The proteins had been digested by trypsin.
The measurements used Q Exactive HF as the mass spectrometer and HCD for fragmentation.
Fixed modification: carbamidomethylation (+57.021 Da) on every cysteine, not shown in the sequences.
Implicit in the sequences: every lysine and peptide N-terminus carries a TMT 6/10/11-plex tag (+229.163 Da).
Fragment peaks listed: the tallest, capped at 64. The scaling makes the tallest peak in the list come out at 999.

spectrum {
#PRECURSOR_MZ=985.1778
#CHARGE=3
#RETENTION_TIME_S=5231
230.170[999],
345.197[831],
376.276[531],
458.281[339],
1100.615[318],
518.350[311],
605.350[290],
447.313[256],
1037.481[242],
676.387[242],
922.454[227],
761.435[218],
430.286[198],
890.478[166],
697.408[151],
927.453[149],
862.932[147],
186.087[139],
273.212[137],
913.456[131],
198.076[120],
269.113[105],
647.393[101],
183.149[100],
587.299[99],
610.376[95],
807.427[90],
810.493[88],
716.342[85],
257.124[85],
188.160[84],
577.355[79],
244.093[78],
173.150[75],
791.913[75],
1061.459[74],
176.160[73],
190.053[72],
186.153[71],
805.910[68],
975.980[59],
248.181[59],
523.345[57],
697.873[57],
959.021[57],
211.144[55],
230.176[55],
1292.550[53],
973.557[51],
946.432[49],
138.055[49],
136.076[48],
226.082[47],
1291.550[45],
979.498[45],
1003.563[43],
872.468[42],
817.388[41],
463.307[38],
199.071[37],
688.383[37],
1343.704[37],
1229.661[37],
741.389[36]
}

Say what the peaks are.
- y1 +K, 376.28
- y2 +A, 447.31
- y3 +A, 518.35
- y4 +E, 647.39
- y5 +N, 761.44
- y6 +E, 890.48
- y7 +I, 1003.56
- y8 +P, 1100.62
- y9 +E, 1229.66
- y10 +N, 1343.70
- y13(2+) +KSE, 959.02
- b1 +D, 345.20
- b2 +I, 458.28
- b3 +F, 605.35
- b4 +A, 676.39
- b5 +M, 807.43
- b6 +D, 922.45
- b7 +D, 1037.48
- b8(2+) +K, 697.87
- b9(2+) +S, 741.39
- b10(2+) +E, 805.91
- b11(2+) +N, 862.93
- b12(2+) +E, 927.45
- b13(2+) +P, 975.98
- y6-H2O, 872.47
- a2, 430.29
- a3, 577.36
- precursor-NH3(3+), 979.50
- int PI-CO, 183.15
- int PI, 211.14
- int EN-H2O, 226.08
- int EN, 244.09
- int KSEN, 688.38
- whole tag, 230.17

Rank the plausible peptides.
DIFAMDDKSENEPIENEAAK, high, 99%

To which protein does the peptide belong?
Succinate--CoA ligase [GDP-forming] subunit beta, mitochondrial (SUCLG2, Q96I99), residues 272 to 291.